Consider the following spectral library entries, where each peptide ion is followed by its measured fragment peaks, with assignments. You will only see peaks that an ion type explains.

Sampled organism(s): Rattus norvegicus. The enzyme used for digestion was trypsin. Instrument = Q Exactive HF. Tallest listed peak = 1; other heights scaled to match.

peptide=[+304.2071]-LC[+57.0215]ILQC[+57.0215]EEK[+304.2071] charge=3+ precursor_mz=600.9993
242.150 0.06 [int(LQ)] / 262.085 0.05 [int(C[+57.0215]E-CO)] / 272.070 0.06 [int(C[+57.0215]E-H2O)] / 290.081 0.06 [int(C[+57.0215]E)] /
305.214 0.12 [cleaved tag] / 390.303 0.05 [a1] / 451.320 0.45 [y1] / 550.334 0.07 [a2] /
562.352 0.10 [y2-H2O] / 578.329 1.00 [b2] / 580.362 0.37 [y2] / 663.418 0.22 [a3] /
691.413 0.99 [b3] / 709.405 0.24 [y3] / 776.501 0.06 [a4] / 804.497 0.44 [b4] /
851.423 0.05 [y4-H2O] / 869.434 0.31 [y4] / 932.555 0.11 [b5] / 979.483 0.08 [y5-H2O] /
980.468 0.10 [y5-NH3] / 997.495 0.07 [y5]
Chance of being right: 0.99

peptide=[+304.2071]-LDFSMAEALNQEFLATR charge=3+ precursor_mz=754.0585
120.081 0.24 [immonium F] / 173.092 0.05 [int(AT)] / 175.119 0.13 [y1] / 201.087 0.19 [int(AE)] /
243.109 0.05 [int(NQ)] / 272.124 0.04 [int(AEA)] / 276.167 0.09 [y2] / 305.215 0.03 [cleaved tag] /
330.178 0.03 [y3-NH3] / 332.127 0.04 [int(MAE)] / 347.204 0.15 [y3] / 372.151 0.04 [int(NQE)] /
418.299 0.09 [b1] / 460.288 0.12 [y4] / 533.326 0.21 [b2] / 607.356 0.25 [y5] /
652.399 0.03 [a3] / 680.394 0.24 [b3] / 718.388 0.03 [y6-H2O] / 736.399 0.27 [y6] /
739.433 0.04 [a4] / 749.416 0.71 [b4-H2O] / 767.426 1.00 [b4] / 846.447 0.03 [y7-H2O] /
847.431 0.08 [y7-NH3] / 864.457 0.26 [y7] / 870.471 0.09 [a5] / 880.456 0.27 [b5-H2O] /
898.466 0.55 [b5] / 951.492 0.03 [b6-H2O] / 961.475 0.18 [y8-NH3] / 969.504 0.42 [b6] /
978.501 0.62 [y8] / 1074.559 0.10 [y9-NH3] / 1091.585 0.33 [y9] / 1098.547 0.30 [b7] /
1145.597 0.06 [y10-NH3] / 1162.623 0.23 [y10] / 1169.584 0.24 [b8] / 1274.642 0.06 [y11-NH3] /
1282.668 0.05 [b9] / 1291.665 0.14 [y11] / 1345.675 0.03 [y12-NH3] / 1362.702 0.07 [y12] /
1524.771 0.03 [b11]
Chance of being right: 0.99